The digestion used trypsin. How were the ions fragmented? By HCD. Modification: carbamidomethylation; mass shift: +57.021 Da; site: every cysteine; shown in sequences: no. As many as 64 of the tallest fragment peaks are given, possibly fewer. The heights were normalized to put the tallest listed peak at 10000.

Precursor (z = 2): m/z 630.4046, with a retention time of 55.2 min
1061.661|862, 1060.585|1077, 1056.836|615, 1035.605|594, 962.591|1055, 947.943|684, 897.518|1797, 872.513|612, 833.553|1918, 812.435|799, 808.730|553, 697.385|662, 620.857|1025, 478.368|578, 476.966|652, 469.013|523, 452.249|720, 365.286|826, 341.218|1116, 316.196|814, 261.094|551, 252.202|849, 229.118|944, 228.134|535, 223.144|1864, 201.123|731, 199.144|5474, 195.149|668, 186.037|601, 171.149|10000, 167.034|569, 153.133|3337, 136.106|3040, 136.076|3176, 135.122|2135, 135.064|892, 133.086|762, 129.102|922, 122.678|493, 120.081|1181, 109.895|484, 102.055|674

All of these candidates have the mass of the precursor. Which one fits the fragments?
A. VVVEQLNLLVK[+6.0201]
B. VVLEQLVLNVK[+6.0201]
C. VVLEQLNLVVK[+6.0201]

Answer: A

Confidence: secure, 99%
Fragment assignments: 102.055: imm E, 135.122: y1-H2O+, 136.106: y1-NH3+, 153.133: y1+, 171.149: a2+, 199.144: b2+, 201.123: int. VE-CO, 228.134: int. LN, 229.118: int. VE, 252.202: y2+, 341.218: int. LNL, 365.286: y3+, 478.368: y4+, 833.553: y7+, 962.591: y8+, 1061.661: y9+